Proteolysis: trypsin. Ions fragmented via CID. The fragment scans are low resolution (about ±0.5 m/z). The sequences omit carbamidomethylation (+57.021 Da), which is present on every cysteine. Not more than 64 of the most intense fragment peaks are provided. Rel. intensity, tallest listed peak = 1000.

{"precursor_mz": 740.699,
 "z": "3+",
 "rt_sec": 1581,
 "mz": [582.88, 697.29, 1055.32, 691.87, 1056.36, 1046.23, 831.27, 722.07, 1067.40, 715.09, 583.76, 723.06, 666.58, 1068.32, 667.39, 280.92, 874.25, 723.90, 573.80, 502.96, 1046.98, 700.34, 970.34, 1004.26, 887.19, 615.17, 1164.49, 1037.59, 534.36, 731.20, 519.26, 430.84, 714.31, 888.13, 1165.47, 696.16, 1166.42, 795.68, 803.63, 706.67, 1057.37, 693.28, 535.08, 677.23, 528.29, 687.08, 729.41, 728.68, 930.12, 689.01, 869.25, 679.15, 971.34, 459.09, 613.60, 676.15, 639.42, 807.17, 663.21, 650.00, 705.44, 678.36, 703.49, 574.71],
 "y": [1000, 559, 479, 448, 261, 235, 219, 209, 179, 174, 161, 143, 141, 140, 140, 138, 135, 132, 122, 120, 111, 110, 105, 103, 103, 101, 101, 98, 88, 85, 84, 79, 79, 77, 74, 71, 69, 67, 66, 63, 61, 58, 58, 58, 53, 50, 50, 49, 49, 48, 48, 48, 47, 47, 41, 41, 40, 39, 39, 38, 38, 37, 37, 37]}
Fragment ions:
582.88 y10++
1055.32 b10
691.87 b19+++
1056.36 b10 isotope
1046.23 y19++
1067.40 y9
666.58 y12++
1068.32 y9 isotope
573.80 y16+++ or y10-H2O++
970.34 y8
887.19 b8
615.17 y5
1164.49 y10
534.36 y9++
519.26 b10-H2O++
1165.47 y10 isotope
528.29 b10++
869.25 b8-H2O
971.34 y8 isotope
Likeliest peptide: KEENEVSAPAPPPEEPNKEK selected as M+1
Reliability: 90%
Chemical formula: C95H151N25O36; Theoretical neutral mass: 2218.0754 Da